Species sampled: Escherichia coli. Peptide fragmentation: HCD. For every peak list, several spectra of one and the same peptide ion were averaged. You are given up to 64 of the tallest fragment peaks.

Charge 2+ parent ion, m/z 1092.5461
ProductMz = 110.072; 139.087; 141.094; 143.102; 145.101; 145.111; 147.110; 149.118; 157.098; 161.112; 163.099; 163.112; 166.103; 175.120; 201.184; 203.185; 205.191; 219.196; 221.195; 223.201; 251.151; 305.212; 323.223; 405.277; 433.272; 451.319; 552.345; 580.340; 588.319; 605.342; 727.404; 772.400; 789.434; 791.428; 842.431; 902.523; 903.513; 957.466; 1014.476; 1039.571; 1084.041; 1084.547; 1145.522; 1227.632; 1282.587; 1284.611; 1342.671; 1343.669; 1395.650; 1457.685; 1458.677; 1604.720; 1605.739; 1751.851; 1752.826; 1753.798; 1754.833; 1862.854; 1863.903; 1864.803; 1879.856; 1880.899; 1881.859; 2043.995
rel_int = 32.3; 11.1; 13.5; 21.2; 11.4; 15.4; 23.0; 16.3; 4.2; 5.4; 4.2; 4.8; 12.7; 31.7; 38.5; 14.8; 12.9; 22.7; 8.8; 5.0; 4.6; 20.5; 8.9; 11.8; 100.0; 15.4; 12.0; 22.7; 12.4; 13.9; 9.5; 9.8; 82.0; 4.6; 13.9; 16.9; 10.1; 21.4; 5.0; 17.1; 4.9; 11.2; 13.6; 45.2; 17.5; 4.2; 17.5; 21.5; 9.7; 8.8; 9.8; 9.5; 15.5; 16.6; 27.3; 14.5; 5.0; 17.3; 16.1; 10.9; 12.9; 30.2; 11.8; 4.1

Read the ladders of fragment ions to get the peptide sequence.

Precursor at m/z 1092.5461 and 2+, hence neutral mass 2183.078 Da.

y ions, from the C-terminus, starting at water plus a proton (19.018):
y1 175.120: +156.102 = R
y? 605.342: +430.222 = residues not identified by this step
y? 789.434: +184.092 = a gap that may be P + S (this step gives no order)
y? 902.523: +113.089 = L/I
y? 1039.571: +137.048 = H
y? 1227.632: +188.061 = a gap that may be G + M, or S + T (this step gives no order)
y? 1342.671: +115.039 = D
y? 1457.685: +115.014 = D
From the last y ion to the whole peptide (MH+): 726.40 = residues not identified by this step

Reading the b ions from the N-terminus, with a proton (1.007) as the start:
b1 433.272: +432.265 = Q with the terminal +304.21
b2 580.340: +147.068 = F
b3 727.404: +147.064 = F
b4 842.431: +115.027 = D
b5 957.466: +115.035 = D
b6 1014.476: +57.010 = G
b7 1145.522: +131.046 = M
b8 1282.587: +137.065 = H

These steps get as far as [iTRAQ8plex]-QFFDDGMHL[gap 184.092][gap 430.222]R, leaving the gaps open. Mass does not tell L from I, so L stands for either.

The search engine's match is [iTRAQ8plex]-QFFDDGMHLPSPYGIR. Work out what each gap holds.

PS accounts for the 184.092 gap (calc. 184.085).
PYGI accounts for the 430.222 gap (calc. 430.222).
Total: 2183.078 Da calculated, 2183.078 Da from the precursor.

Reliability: secure, 99%
Fragment ions:
y1	175.120
y5	605.342
y7	789.434
y8	902.523
y9	1039.571
y11	1227.632
y12	1342.671
y13	1457.685
y14	1604.720
y15	1751.851
b1	433.272
b2	580.340
b3	727.404
b4	842.431
b5	957.466
b6	1014.476
b7	1145.522
b8	1282.587
b9	1395.650
y5-NH3	588.319
y7-NH3	772.400
b14-NH3	1879.856
a1	405.277
a2	552.345
prec-NH3^2+	1084.041
HL internal	251.151
immonium H	110.072
whole tag	305.212
y8 M+1	903.513
prec-NH3^2+ M+1	1084.547
y12 M+1	1343.669
y13 M+1	1458.677
y14 M+1	1605.739
y15 M+1	1752.826